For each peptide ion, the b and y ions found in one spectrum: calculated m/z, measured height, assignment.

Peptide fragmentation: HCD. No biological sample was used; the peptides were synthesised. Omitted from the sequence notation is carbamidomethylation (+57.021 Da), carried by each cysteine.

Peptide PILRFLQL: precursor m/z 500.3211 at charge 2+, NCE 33
132.102,22 y1
211.144,17 b2
240.668,5 b4++
314.202,10 b5++
370.745,11 b6++
434.774,10 b7++
480.329,10 b4
627.398,12 b5
676.414,13 y5
740.482,41 b6
789.498,100 y6
868.540,24 b7
902.582,42 y7

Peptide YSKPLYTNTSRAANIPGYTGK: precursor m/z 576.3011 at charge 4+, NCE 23
147.113,1 y1
251.103,3 b2
305.182,2 y3
311.663,71 y6++
368.205,2 y7++
376.703,3 b6++
379.198,2 b3
427.226,5 b7++
468.245,2 y4
484.248,2 b8++
485.253,2 b13+++
517.602,8 y15+++
523.267,12 b14+++
525.267,13 y5
534.772,2 b9++
560.962,3 b15+++
589.334,4 b5
617.831,9 y12++
622.320,99 y6
642.002,3 y18+++
668.354,15 y13++
684.701,6 y19+++
713.711,7 y20+++
725.376,21 y14++
727.375,7 b13++
735.404,2 y7
752.398,6 b6
775.900,26 y15++
784.397,100 b14++
840.939,27 b15++
853.445,1 b7
962.500,2 y18++

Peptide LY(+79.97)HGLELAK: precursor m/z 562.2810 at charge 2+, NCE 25
147.113,100 y1
218.150,28 y2
331.234,25 y3
357.121,75 b2
384.224,68 y7++
460.277,16 y4
494.180,30 b3
505.739,48 y8++
573.361,6 y5
630.382,40 y6
767.441,93 y7
793.328,42 b6
906.412,43 b7
977.449,54 b8

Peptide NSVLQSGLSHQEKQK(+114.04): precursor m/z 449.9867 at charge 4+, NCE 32
131.081,10 y1++
202.082,41 b2
261.156,49 y1
301.151,89 b3
371.200,31 y8+++
389.214,14 y2
414.235,29 b4
456.238,44 y6++
499.754,47 y7++
517.309,26 y3
556.296,57 y8++
576.294,13 b11++
584.807,33 y9++
628.323,100 y10++
629.325,24 b6
646.352,25 y4
692.352,22 y11++
748.894,15 y12++
774.410,29 y5
911.469,15 y6
998.501,13 y7

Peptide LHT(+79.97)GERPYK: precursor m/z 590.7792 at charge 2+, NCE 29
147.113,12 y1
251.150,100 b2
407.229,14 y3
432.164,10 b3
517.726,4 b8++
534.237,36 y8++
563.330,8 y4
618.228,3 b5
749.394,43 y6
774.329,8 b6
930.408,17 y7

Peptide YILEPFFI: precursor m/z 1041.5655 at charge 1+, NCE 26
277.155,13 b2
279.170,14 y2
390.239,8 b3
426.239,5 y3
519.281,12 b4
523.292,100 y4
616.334,4 b5
652.334,8 y5
763.403,8 b6
765.418,4 y6
910.471,15 b7